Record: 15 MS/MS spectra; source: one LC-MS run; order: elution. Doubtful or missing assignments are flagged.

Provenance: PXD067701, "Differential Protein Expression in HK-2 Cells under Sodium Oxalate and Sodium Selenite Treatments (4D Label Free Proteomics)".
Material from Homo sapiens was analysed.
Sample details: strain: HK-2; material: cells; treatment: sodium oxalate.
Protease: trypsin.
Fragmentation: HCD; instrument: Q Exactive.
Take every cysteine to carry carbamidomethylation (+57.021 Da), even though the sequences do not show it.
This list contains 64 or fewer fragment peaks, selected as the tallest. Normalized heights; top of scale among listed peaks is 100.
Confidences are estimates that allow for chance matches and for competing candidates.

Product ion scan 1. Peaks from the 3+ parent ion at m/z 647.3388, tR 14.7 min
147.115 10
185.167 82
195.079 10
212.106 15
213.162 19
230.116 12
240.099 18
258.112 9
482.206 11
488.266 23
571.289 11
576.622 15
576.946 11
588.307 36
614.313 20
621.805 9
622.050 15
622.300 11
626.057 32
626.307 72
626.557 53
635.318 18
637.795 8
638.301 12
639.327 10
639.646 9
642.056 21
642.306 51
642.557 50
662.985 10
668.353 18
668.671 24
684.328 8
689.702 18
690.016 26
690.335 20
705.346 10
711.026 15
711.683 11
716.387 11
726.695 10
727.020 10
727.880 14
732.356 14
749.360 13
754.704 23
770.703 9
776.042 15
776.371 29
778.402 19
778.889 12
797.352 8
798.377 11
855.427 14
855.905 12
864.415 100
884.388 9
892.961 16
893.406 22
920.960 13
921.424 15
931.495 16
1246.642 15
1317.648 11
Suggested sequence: VIGDTHASEVSQKPNTEK
Conf.: 99%
Theoretical neutral mass: 1938.9647 Da
Share of listed intensity explained: 33%
Cleavages seen: 10 of 17
Protein: Transport and Golgi organization protein 1 homolog (MIA3, Q5JRA6)
Fragment assignments: y1 147.115; y5 588.307; y6 716.387; y8 931.495; y11 1246.642; y12 1317.648; y13(2+) 727.880; y14(2+) 778.402; y16(2+) 864.415; y16(3+) 576.622; y17(2+) 920.960; y17(3+) 614.313; b2 213.162; y10-H2O(2+) 571.289; y16-H2O(2+) 855.427; y16-NH3(2+) 855.905; a2 185.167

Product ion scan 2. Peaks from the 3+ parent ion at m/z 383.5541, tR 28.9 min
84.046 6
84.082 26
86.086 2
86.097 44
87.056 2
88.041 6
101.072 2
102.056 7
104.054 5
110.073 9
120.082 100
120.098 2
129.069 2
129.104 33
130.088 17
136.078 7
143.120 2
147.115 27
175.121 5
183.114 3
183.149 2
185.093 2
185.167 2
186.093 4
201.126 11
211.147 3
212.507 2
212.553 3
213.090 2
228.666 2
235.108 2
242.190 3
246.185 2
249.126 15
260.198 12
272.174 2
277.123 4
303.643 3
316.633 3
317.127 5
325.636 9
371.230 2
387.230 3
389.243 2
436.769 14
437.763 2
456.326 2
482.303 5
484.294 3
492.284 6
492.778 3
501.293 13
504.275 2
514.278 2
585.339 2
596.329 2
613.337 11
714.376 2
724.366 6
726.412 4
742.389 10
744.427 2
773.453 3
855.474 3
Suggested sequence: unidentified

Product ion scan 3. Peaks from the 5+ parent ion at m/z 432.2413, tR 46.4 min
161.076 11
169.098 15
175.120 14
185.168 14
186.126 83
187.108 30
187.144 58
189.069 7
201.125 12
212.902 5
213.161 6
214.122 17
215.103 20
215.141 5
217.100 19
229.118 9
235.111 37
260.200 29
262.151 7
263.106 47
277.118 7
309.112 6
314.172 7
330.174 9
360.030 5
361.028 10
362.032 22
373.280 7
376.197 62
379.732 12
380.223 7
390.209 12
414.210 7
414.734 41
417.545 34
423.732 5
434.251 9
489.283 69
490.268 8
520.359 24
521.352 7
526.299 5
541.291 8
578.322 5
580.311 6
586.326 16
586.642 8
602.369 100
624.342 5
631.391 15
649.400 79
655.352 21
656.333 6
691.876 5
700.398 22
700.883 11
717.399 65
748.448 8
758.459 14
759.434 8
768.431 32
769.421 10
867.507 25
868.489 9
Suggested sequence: LSTALAATTHPGPQQPPVGASR
Conf.: 90%
Theoretical neutral mass: 2156.1338 Da
Share of listed intensity explained: 12%
Cleavages seen: 6 of 21
Protein: von Willebrand factor C and EGF domain-containing protein (VWCE, Q96DN2)
Fragment assignments: y1 175.120; y2 262.151; y4 390.209; y5 489.283; y6 586.326; b2 201.125; y13-H2O(2+) 655.352

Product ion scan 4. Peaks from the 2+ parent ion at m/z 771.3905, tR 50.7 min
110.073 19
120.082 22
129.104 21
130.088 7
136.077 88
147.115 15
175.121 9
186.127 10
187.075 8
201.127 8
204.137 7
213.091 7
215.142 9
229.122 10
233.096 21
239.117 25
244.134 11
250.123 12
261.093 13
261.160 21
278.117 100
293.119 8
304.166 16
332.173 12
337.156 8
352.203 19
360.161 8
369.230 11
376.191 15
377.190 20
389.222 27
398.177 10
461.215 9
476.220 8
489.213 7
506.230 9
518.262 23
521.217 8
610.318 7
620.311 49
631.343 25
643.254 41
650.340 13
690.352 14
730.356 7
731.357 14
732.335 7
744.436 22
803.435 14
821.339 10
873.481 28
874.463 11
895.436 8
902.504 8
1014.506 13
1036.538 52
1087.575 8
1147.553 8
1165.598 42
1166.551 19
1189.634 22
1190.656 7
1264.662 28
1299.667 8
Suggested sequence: DALDLSDINSEPPR
Conf.: 45%
Other possibilities: anything else 55%
Fragment assignments: y1 175.121; y3 369.230; b2 187.075; y3-NH3 352.203

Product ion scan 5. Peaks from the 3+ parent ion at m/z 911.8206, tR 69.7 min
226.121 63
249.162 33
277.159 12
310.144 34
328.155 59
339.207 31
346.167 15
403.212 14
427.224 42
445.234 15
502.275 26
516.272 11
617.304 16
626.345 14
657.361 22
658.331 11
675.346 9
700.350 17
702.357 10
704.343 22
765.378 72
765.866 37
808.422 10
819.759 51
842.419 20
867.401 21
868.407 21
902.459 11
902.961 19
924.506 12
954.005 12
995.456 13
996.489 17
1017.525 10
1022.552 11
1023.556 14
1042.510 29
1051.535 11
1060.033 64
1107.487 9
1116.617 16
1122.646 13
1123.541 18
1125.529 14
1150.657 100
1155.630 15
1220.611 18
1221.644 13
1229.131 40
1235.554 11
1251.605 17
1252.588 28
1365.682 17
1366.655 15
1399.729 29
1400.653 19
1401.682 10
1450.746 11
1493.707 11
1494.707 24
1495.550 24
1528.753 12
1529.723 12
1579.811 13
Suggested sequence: IYPQIPDHLKEPFLEATDNSHLR
Conf.: 90%
Theoretical neutral mass: 2732.3922 Da
Share of listed intensity explained: 31%
Cleavages seen: 9 of 22
Protein: Squalene monooxygenase (SQLE, Q14534)
Fragment assignments: y5 626.345; y7 842.419; y9 1042.510; y12 1399.729; y12(2+) 700.350; y13 1528.753; y16(2+) 954.005; y18(2+) 1060.033; y21(2+) 1229.131; y21(3+) 819.759; b2 277.159; b4 502.275; y18-NH3(2+) 1051.535; y21-NH3(2+) 1220.611; b15-NH3(2+) 902.459; a2 249.162; internal PQI 339.207; b15-NH3(2+) M+1 902.961

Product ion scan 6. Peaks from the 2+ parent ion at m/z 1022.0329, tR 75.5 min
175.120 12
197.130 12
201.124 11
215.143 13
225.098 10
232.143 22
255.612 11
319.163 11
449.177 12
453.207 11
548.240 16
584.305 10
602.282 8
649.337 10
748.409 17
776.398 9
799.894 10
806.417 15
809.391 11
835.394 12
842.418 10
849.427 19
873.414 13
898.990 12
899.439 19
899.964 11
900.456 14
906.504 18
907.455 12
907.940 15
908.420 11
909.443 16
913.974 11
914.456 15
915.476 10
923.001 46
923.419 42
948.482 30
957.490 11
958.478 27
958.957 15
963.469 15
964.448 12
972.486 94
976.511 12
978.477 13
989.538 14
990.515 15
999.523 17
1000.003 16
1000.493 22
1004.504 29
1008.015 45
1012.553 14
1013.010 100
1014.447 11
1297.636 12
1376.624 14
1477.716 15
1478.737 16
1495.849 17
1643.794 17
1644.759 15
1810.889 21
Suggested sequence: no peptide assigned

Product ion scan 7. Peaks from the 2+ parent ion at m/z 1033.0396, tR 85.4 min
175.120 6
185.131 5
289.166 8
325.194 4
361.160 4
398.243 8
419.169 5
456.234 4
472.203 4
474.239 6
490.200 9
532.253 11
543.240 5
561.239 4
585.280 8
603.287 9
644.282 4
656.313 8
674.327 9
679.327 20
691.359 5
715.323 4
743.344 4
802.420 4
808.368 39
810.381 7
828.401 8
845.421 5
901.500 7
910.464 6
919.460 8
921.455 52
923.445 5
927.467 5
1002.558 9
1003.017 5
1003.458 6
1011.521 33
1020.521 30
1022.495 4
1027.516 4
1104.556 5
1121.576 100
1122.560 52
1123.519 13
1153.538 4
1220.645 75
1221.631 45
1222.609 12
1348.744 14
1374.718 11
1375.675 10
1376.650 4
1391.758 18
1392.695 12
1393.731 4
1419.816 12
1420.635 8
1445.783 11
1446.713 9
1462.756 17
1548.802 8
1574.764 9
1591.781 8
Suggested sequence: no peptide assigned

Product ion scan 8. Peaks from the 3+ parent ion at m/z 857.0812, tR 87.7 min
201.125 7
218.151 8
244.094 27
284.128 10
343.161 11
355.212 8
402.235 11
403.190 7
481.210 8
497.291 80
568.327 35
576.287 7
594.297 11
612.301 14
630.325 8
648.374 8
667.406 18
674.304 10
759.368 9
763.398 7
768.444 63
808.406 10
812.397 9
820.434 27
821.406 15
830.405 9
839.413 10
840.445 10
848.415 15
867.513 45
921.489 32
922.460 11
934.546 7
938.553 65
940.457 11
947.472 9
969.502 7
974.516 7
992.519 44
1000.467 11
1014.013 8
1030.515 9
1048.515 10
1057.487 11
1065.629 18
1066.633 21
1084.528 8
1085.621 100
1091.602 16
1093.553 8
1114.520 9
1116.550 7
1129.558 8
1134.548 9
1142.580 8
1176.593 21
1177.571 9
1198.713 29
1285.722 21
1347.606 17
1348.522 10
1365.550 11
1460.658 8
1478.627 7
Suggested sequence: DSVTCAGFSHDSTLVATGDMSGLLK
Conf.: 90%
Theoretical neutral mass: 2568.1836 Da
Share of listed intensity explained: 17%
Cleavages seen: 9 of 24
Protein: Angio-associated migratory cell protein (AAMP, Q13685)
Fragment assignments: y6 648.374; y7 763.398; y8 820.434; y9 921.489; y10 992.519; y11 1091.602; y22(2+) 1134.548; b4 403.190; b13 1365.550; b14 1478.627; y10-H2O 974.516; b3-H2O 284.128
Likely co-fragmented peptide: SSGPTSLFAVTVAPPGAR/2 at m/z 857.97, with y5 497.291; y6 568.327; y8 768.444; y9 867.513; y10 938.553; y11 1085.621; y12 1198.713

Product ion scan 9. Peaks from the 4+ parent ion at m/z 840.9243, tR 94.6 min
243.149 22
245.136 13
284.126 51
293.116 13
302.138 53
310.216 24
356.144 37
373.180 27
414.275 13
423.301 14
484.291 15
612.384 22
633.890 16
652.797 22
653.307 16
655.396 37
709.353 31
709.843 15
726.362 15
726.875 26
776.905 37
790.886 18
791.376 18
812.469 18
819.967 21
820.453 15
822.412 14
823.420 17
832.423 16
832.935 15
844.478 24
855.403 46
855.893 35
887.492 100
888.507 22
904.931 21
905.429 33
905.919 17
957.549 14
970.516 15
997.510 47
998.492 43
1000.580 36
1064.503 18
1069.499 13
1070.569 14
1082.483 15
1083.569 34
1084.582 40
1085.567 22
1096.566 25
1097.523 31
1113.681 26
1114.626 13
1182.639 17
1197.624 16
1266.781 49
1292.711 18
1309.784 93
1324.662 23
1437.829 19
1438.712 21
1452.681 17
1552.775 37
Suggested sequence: KMGEDMHTIGFGIYEVPEELSGQTNIHLSK
Conf.: 60%
Other possibilities: anything else 40%
Fragment assignments: y4 484.291; y7 812.469; y10 1084.582; y14(2+) 776.905; b12(2+) 652.797; b15(2+) 855.403; b16(2+) 904.931; b19(2+) 1082.483; y13-NH3 1438.712; b16(2+) M+1 905.429

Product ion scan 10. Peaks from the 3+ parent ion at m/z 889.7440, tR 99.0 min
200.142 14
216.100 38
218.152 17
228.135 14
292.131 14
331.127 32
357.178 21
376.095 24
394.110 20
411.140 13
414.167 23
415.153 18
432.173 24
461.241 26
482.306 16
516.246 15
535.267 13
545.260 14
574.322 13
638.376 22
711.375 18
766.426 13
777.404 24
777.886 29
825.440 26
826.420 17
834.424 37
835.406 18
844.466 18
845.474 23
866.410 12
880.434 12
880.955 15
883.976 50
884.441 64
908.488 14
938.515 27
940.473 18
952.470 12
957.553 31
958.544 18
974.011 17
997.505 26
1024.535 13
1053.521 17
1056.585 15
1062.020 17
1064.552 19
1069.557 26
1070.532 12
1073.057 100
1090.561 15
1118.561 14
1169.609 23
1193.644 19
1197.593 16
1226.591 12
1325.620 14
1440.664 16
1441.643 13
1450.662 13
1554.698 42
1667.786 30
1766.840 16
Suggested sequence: none found

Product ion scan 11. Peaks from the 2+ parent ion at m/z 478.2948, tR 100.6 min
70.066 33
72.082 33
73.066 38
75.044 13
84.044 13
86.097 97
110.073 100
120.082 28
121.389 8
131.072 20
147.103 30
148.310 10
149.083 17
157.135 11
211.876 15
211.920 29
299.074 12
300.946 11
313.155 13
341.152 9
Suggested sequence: none found

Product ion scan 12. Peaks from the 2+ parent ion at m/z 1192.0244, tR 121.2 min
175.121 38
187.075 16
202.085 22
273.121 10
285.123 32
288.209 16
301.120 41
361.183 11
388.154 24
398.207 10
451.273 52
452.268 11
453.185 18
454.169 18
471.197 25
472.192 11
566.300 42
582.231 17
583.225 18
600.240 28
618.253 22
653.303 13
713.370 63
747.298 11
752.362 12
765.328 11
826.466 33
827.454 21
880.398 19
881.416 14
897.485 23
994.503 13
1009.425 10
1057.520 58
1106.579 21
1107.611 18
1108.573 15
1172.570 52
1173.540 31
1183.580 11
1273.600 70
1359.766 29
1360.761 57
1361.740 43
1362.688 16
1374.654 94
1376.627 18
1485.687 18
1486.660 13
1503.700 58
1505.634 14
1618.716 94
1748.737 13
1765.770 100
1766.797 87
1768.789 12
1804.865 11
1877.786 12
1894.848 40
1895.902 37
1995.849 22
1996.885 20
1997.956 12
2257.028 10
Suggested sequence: unknown

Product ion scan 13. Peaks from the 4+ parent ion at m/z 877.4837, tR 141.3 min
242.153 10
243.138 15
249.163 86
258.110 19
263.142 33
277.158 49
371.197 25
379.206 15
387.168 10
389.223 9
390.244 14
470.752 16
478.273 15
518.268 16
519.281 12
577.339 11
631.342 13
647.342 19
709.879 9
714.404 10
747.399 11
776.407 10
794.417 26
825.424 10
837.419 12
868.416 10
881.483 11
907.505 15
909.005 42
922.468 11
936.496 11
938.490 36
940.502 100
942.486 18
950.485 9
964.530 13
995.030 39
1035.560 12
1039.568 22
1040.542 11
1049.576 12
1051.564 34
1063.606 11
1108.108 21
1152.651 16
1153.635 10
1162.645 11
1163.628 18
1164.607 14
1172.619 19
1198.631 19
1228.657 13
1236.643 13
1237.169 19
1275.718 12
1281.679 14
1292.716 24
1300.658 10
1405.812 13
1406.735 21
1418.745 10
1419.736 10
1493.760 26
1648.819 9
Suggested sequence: YILEQFLQQELLINITEHELVPEHVVMTK
Conf.: 99%
Theoretical neutral mass: 3505.8531 Da
Share of listed intensity explained: 63%
Cleavages seen: 22 of 28
Protein: DNA-directed RNA polymerases I, II, and III subunit RPABC1 (POLR2E, P19388)
Fragment assignments: y3 379.206; y4 478.273; y5 577.339; y6 714.404; y8 940.502; y8(2+) 470.752; y9 1039.568; y10 1152.651; y11 1281.679; y12 1418.745; y12(2+) 709.879; y14 1648.819; y16(2+) 938.490; y17(2+) 995.030; y18(2+) 1051.564; y19(2+) 1108.108; y20(2+) 1172.619; y21(2+) 1236.643; b2 277.158; b3 390.244; b4 519.281; b5 647.342; b6 794.417; b7 907.505; b8 1035.560; b9 1163.628; y7-H2O 825.424; y8-H2O 922.468; b6-H2O 776.407; a2 249.163; internal LQ 242.153; internal EQ 258.110; internal LEQ 371.197; internal QFL 389.223; y12 M+1 1419.736

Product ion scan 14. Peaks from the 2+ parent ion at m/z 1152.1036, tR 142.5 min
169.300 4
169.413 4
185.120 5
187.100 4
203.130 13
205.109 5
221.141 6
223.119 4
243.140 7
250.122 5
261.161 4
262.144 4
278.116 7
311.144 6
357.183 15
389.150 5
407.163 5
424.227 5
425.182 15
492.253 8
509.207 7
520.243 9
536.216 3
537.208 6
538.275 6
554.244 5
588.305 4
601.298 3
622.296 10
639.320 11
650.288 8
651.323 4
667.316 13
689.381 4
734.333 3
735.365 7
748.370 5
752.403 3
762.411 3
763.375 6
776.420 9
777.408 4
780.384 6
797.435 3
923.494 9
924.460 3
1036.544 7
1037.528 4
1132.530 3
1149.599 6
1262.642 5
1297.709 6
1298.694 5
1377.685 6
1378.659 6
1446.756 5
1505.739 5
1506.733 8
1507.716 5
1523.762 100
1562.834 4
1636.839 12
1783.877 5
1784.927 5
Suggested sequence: LENYFIPEFNLFSSNLIDK
Conf.: 90%
Theoretical neutral mass: 2302.1522 Da
Share of listed intensity explained: 60%
Cleavages seen: 10 of 18
Protein: Cyclic GMP-AMP synthase (CGAS, Q8N884)
Fragment assignments: y2 262.144; y6 689.381; y7 776.420; y8 923.494; y11 1297.709; y13 1523.762; y13(2+) 762.411; y14 1636.839; b2 243.140; b3 357.183; b4 520.243; b5 667.316; b6 780.384; y13-H2O 1505.739; y13-NH3 1506.733; b5-NH3 650.288; b6-NH3 763.375; a5 639.320; a6 752.403; internal NY-CO 250.122; internal FI 261.161; internal NY 278.116; internal YF 311.144; internal YFI 424.227; internal NYF 425.182; internal PEFNL 601.298; internal PEFNLF 748.370

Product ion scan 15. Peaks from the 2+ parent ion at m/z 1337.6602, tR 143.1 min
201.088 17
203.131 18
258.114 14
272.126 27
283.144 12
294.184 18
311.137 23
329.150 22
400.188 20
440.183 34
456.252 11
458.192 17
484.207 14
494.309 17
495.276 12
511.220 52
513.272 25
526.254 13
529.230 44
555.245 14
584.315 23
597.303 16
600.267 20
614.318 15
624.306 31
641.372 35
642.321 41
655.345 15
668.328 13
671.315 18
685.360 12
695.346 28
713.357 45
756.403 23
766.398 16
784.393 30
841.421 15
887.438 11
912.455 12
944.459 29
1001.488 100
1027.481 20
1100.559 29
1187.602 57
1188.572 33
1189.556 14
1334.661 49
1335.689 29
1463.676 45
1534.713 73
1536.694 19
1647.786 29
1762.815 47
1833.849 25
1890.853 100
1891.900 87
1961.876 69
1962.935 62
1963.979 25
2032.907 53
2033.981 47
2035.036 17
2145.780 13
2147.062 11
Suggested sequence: EGAAEALAAGADIAEFSVGGMDFSLFK
Conf.: 99%
Theoretical neutral mass: 2673.2632 Da
Share of listed intensity explained: 54%
Cleavages seen: 22 of 26
Protein: UDP-glucose:glycoprotein glucosyltransferase 1 (UGGT1, Q9NYU2)
Fragment assignments: y2 294.184; y4 494.309; y5 641.372; y6 756.403; y7 887.438; y8 944.459; y9 1001.488; y10 1100.559; y11 1187.602; y12 1334.661; y13 1463.676; y14 1534.713; y16 1762.815; b3 258.114; b4 329.150; b5 458.192; b6 529.230; b7 642.321; b8 713.357; b9 784.393; b10 841.421; b11 912.455; b12 1027.481; b4-H2O 311.137; b5-H2O 440.183; b6-H2O 511.220; b7-H2O 624.306; b8-H2O 695.346; a7 614.318; a8 685.360; internal AE 201.088; internal AAE 272.126